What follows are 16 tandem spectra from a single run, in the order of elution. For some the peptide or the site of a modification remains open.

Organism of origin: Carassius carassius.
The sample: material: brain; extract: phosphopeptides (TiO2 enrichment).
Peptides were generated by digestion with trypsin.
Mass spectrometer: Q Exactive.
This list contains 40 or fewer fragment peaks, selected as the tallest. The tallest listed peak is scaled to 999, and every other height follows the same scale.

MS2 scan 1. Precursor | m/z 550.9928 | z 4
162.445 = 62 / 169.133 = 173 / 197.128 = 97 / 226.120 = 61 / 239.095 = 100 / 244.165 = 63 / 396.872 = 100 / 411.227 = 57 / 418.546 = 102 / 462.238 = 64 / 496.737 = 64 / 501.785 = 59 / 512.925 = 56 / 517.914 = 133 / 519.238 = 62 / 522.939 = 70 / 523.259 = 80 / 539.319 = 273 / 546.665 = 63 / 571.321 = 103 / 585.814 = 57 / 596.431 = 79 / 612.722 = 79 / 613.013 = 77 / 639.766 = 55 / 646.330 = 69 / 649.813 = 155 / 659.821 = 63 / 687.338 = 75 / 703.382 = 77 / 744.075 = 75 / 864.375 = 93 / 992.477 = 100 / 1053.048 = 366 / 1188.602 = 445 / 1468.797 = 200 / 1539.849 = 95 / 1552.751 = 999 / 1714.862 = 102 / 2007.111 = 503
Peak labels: none made
Proposed sequence: no confident match

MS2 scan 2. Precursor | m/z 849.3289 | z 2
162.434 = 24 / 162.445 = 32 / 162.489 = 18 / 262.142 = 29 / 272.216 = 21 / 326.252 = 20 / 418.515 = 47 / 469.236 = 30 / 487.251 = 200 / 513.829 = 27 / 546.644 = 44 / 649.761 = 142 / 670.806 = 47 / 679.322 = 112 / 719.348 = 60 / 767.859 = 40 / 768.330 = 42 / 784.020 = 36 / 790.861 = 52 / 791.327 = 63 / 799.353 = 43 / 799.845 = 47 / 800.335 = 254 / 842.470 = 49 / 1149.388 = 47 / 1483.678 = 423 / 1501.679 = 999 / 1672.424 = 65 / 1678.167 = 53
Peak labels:
- 262.14: y2
- 487.25: y4
- 842.47: y7
- 469.24: y4-H2O
- 800.34: precursor-H3PO4++
Proposed sequence: S[+79.9663]GSS[+79.9663]TEM[+15.9949]LNKPQDK
Confidence in the match: doubtful
Competing matches: S[+79.9663]GS[+79.9663]STEM[+15.9949]LNKPQDK - doubtful; S[+79.9663]GSST[+79.9663]EM[+15.9949]LNKPQDK - doubtful; SGS[+79.9663]S[+79.9663]TEM[+15.9949]LNKPQDK - doubtful
These differ only in where the modification sits.

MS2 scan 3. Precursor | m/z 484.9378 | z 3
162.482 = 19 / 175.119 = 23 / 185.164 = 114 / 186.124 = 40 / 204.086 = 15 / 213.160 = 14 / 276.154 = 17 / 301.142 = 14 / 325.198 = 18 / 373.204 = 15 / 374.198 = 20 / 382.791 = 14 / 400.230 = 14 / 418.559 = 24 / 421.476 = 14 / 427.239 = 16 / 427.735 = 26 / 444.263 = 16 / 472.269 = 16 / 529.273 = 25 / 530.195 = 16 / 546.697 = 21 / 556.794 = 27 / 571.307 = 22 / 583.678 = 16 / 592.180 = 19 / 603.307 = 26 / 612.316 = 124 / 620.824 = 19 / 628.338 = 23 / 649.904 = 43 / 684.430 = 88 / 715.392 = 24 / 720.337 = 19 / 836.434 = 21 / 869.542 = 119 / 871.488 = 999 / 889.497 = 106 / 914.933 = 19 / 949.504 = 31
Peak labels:
- 529.27: y5
- 628.34: y6
- 836.43: y8
- 949.50: y9
- 556.79: y10++
- 620.82: y11++
- 213.16: b2
- 374.20: y7-H2O++
- 612.32: y11-NH3++
- 185.16: a2
Proposed sequence: VIQYLAHVASSHK
Confidence in the match: fairly confident
Order taken from the database: V1-I2, A6-H7, A9-K13

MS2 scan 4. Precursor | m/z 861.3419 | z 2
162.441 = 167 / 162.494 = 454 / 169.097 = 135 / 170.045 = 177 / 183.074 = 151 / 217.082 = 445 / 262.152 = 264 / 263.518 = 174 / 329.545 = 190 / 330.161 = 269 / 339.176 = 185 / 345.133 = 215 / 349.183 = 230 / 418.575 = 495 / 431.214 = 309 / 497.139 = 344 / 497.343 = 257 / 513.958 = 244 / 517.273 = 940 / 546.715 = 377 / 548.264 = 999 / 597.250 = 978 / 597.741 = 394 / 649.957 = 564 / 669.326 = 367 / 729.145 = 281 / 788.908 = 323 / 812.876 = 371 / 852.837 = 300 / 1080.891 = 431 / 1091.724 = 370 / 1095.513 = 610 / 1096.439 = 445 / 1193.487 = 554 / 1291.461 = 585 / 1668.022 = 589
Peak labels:
- 262.15: y2
- 349.18: y3
- 517.27: y5
- 1291.46: y11
- 217.08: b2
- 431.21: b4
- 1096.44: y10-H3PO4
- 1193.49: y11-H3PO4
- 597.25: y11-H3PO4++
- 852.84: precursor-NH3++
- 497.14: int(SNQS[+79.9663])
Proposed sequence: SEITPSNQS[+79.9663]T[+79.9663]PASSR
Confidence in the match: tentative
Competing matches: SEITPS[+79.9663]NQST[+79.9663]PASSR - doubtful; SEITPS[+79.9663]NQS[+79.9663]TPASSR - doubtful
These differ only in where the modification sits.

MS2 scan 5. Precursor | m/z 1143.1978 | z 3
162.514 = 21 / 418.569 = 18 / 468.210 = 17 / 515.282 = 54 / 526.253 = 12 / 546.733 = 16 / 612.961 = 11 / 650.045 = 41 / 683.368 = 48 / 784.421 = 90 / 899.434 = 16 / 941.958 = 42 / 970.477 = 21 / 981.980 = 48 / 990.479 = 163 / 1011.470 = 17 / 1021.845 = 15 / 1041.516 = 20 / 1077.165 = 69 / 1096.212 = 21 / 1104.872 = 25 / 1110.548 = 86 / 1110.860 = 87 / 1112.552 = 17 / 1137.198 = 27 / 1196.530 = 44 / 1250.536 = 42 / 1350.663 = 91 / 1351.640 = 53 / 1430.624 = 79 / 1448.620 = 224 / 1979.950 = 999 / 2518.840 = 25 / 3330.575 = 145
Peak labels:
- 515.28: y5
- 683.37: y7
- 784.42: y8
- 899.43: y9
- 970.48: y10
- 1041.52: y11
- 1112.55: y12
- 941.96: y20++
- 1979.95: y21
- 990.48: y21++
- 1077.17: y32+++
- 1448.62: b13
- 468.21: b5-H3PO4
- 1350.66: b13-H3PO4
- 1430.62: b13-H2O
- 1110.55: precursor-H3PO4+++
- 1137.20: precursor-H2O+++
Proposed sequence: TPAES[+79.9663]PKTESKPDPPPTSASTEAAADTPAPAAEK
Confidence in the match: tentative
Competing matches: T[+79.9663]PAESPKTESKPDPPPTSASTEAAADTPAPAAEK - doubtful; TPAESPKTES[+79.9663]KPDPPPTSASTEAAADTPAPAAEK - doubtful
These differ only in where the modification sits.

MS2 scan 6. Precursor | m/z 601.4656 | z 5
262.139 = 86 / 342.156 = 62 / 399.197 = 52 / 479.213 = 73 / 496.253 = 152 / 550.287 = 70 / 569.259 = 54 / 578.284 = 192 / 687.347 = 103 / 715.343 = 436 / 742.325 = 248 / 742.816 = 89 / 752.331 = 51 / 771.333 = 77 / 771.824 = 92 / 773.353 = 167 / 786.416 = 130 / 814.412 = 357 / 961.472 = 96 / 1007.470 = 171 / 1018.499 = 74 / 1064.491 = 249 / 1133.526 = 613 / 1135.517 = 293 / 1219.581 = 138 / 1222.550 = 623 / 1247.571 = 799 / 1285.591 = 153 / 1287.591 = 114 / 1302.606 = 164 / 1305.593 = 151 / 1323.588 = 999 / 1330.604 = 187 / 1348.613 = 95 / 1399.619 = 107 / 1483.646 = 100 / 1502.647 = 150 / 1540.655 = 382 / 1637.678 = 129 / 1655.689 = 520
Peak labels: none made
Proposed sequence: no peptide assigned

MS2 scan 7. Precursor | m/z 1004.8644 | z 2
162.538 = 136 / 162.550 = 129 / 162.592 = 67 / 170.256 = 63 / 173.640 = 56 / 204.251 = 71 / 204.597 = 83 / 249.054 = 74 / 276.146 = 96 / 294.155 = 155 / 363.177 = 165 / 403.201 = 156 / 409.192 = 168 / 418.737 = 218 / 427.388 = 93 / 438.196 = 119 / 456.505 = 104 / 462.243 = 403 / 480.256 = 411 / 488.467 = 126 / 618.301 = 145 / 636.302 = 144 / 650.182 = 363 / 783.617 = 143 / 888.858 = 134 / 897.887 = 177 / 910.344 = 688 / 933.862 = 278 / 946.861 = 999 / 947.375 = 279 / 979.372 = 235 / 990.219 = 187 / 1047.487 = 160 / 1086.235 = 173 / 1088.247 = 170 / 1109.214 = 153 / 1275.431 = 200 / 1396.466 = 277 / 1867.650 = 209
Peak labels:
- 409.19: y3
- 910.34: y7
- 1275.43: y10
- 294.16: b3
- 480.26: b5
- 979.37: y8-H3PO4
- 276.15: b3-H2O
- 363.18: b4-H2O
- 462.24: b5-H2O
- 636.30: b7-H3PO4
Proposed sequence: VGHSVSS[+79.9663]PTS[+79.9663]PC[+57.0215]EDMMK
Confidence in the match: leaning
Competing matches: VGHSVS[+79.9663]SPTS[+79.9663]PC[+57.0215]EDMMK - doubtful; VGHS[+79.9663]VSSPTS[+79.9663]PC[+57.0215]EDMMK - doubtful
These differ only in where the modification sits.

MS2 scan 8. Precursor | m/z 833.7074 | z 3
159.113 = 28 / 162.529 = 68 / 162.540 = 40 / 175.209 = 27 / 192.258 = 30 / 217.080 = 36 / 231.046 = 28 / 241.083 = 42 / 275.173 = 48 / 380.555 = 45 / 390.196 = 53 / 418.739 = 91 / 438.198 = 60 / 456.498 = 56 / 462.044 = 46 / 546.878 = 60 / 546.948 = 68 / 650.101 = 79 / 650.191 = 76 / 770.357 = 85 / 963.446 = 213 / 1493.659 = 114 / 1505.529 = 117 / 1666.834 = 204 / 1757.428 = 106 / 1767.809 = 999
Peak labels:
- 275.17: y2
- 390.20: y3
- 770.36: y14++
- 1767.81: y16
- 963.45: y18++
- 159.11: a2
- 217.08: int(SE)
Proposed sequence: VSEEESAPMGFGFRPASSENDQK
Confidence in the match: tentative

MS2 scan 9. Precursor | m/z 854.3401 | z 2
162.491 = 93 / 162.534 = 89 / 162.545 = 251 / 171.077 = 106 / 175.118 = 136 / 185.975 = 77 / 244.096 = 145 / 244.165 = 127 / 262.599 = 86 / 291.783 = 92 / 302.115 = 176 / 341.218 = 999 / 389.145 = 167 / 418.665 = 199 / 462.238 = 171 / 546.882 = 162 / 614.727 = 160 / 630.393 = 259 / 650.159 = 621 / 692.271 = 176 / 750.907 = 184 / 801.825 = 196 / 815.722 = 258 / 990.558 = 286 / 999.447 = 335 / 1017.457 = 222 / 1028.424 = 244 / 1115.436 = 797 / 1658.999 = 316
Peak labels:
- 244.17: y2
- 341.22: y3
- 1028.42: y9
- 1115.44: y10
- 1017.46: y10-H3PO4
- 302.12: b3-H2O
- 389.15: b4-H2O
Proposed sequence: MSTSWSSC[+57.0215]VSSS[+79.9663]PPK
Confidence in the match: tentative
Competing matches: MSTSWSSC[+57.0215]VS[+79.9663]SSPPK - doubtful; MSTSWSSC[+57.0215]VSS[+79.9663]SPPK - doubtful
These differ only in where the modification sits.

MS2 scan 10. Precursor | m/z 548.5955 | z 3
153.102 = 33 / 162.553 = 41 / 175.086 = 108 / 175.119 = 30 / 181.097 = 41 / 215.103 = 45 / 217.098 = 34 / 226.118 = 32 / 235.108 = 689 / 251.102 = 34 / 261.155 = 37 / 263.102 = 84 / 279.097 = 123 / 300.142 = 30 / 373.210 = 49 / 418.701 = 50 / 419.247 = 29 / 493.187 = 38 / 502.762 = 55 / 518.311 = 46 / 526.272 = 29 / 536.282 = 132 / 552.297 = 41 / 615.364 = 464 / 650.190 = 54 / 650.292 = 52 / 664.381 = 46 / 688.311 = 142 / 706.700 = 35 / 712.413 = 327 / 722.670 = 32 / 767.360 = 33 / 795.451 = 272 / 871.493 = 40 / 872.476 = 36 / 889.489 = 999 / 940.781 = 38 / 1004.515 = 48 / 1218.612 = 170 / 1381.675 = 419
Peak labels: none made
Proposed sequence: no reliable match

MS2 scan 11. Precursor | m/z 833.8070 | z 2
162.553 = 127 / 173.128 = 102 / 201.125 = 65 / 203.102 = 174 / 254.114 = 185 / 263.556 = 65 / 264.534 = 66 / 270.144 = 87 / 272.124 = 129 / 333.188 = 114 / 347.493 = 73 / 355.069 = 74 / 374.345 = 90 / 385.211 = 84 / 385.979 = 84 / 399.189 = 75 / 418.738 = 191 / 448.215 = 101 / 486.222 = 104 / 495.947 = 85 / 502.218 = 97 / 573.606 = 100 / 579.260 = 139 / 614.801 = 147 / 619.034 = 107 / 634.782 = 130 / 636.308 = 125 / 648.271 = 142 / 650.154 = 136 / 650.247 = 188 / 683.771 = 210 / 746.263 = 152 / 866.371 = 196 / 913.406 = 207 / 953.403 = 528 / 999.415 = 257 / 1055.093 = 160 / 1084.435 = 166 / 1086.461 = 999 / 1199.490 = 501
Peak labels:
- 448.22: y4
- 579.26: y5
- 746.26: y6
- 203.10: b2
- 648.27: y6-H3PO4
- 999.42: y9-H3PO4
- 1086.46: y10-H3PO4
- 683.77: y12-H3PO4++
- 272.12: b3-H3PO4
- 385.21: b4-H3PO4
Proposed sequence: TTS[+79.9663]LSSTYS[+79.9663]MEGSR
Confidence in the match: fairly confident
Order taken from the database: S3-Y8, E11-R14

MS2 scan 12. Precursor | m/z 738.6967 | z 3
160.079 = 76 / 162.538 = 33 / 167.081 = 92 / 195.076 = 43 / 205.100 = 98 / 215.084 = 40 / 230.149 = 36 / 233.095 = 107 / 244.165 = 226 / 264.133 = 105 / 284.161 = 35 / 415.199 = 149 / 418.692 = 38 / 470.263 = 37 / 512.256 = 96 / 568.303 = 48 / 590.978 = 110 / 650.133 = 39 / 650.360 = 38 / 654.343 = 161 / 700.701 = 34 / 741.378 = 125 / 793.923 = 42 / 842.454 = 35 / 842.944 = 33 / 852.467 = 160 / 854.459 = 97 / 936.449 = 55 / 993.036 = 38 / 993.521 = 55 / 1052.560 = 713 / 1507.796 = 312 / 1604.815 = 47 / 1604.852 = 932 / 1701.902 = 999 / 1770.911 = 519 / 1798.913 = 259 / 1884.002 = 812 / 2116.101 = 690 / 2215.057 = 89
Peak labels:
- 244.17: y2
- 470.26: y4
- 654.34: y6
- 741.38: y7
- 854.46: y8
- 1052.56: y10
- 1507.80: y14
- 1604.85: y15
- 1701.90: y16
- 233.10: b2
- 793.92: y15-H2O++
- 842.45: y16-H2O++
- 842.94: y16-NH3++
- 1770.91: y17-H3PO4
- 1884.00: y18-H3PO4
- 993.04: y19-H3PO4++
- 215.08: b2-H2O
- 415.20: b4-H3PO4
- 512.26: b5-H3PO4
- 936.45: b9-H3PO4
- 205.10: a2
- 230.15: int(TK)
Proposed sequence: MTIS[+79.9663]PPPETKPTLSPSPEPK
Confidence in the match: fairly confident
Order taken from the database: M1-T2, I3-S4, P7-K10, P11-T12, P15-S16, P17-E18, P19-K20

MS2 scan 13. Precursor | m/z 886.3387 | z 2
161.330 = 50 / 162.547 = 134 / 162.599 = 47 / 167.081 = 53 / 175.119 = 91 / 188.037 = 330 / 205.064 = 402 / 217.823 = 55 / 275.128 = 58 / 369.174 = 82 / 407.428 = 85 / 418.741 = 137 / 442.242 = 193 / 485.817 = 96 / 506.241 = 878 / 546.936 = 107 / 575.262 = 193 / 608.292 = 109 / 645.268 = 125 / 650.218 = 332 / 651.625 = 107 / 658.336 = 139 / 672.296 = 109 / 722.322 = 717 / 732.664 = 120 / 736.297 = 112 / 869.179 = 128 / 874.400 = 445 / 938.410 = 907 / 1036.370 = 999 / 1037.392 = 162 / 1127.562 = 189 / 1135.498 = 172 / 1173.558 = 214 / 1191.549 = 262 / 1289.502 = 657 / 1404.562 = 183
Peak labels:
- 175.12: y1
- 506.24: y4
- 1036.37: y8
- 645.27: y11++
- 1404.56: y12
- 205.06: b2
- 736.30: b7
- 442.24: y4-CH4SO
- 575.26: y5-H3PO4
- 722.32: y6-H3PO4
- 938.41: y8-H3PO4
- 1191.55: y11-H3PO4
- 672.30: b7-CH4SO
- 369.17: int(DGPV)
Proposed sequence: GM[+15.9949]YDGPVSEFS[+79.9663]PM[+15.9949]SR
Confidence in the match: confident
Order taken from the database: G1-M2, G5-V7, S8-S11, P12-S14

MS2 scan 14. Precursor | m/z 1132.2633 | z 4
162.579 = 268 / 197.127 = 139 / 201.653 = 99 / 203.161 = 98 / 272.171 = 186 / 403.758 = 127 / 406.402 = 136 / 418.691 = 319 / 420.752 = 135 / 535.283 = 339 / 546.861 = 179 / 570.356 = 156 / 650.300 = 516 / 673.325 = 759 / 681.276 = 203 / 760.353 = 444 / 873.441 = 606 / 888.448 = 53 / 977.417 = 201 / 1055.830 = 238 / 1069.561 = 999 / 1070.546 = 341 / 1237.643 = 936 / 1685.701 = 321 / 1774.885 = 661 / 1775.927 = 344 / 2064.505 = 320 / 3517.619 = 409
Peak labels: none made
Proposed sequence: unidentified

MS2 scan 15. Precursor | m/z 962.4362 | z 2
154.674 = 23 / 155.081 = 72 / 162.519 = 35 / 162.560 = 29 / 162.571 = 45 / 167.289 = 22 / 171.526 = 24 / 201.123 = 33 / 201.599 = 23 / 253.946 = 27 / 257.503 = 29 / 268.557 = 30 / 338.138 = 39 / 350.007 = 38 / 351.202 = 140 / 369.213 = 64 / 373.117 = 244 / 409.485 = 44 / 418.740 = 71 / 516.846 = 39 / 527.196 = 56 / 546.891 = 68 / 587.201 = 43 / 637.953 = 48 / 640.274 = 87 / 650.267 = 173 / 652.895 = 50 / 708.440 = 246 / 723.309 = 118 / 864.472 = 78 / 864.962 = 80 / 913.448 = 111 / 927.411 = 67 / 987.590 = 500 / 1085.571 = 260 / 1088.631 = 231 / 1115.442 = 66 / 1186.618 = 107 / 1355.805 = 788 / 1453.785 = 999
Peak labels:
- 708.44: y6
- 1085.57: y9
- 1186.62: y10
- 1453.79: y13
- 987.59: y9-H3PO4
- 1088.63: y10-H3PO4
- 1355.81: y13-H3PO4
- 373.12: b4-H3PO4
- 527.20: b6-H3PO4
- 640.27: b7-H3PO4
- 913.45: precursor-H3PO4++
- 155.08: int(PG)
- 369.21: int(PGIT)
Proposed sequence: S[+79.9663]MGDPGITPLS[+79.9663]PTHILK
Confidence in the match: fairly confident
Order taken from the database: S1-D4, P5-I7, P9-S11, P12-K17

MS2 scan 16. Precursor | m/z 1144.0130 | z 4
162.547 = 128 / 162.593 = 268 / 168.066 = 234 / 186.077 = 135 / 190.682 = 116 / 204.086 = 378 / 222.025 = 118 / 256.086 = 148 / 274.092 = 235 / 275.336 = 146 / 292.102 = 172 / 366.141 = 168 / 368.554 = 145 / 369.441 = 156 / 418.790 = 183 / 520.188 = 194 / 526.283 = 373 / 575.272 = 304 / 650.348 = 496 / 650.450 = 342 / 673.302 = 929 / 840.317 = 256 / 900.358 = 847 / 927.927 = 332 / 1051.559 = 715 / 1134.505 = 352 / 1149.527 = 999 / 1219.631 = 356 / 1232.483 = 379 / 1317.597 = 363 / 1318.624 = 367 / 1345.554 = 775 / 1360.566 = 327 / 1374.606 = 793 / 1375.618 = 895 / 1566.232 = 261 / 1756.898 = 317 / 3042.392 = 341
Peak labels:
- 840.32: y7
- 1149.53: y10
- 575.27: y10++
- 1317.60: y12
- 927.93: y17++
- 1566.23: y28++
- 900.36: b7
- 1232.48: b10
- 1345.55: b11
- 1051.56: y10-H3PO4
- 526.28: y10-H3PO4++
- 1219.63: y12-H3PO4
- 1756.90: y17-H3PO4
- 1134.51: b10-H3PO4
Proposed sequence: RLSDS[+79.9663]NFMSNLPNGYMSDLQRPDPPQQSPAPVLS[+79.9663]PGSQER
Confidence in the match: doubtful
Competing matches: RLS[+79.9663]DSNFMSNLPNGYMSDLQRPDPPQQSPAPVLS[+79.9663]PGSQER - doubtful; RLSDS[+79.9663]NFMSNLPNGYMSDLQRPDPPQQSPAPVLSPGS[+79.9663]QER - doubtful; RLS[+79.9663]DSNFMSNLPNGYMSDLQRPDPPQQSPAPVLSPGS[+79.9663]QER - doubtful
These differ only in where the modification sits.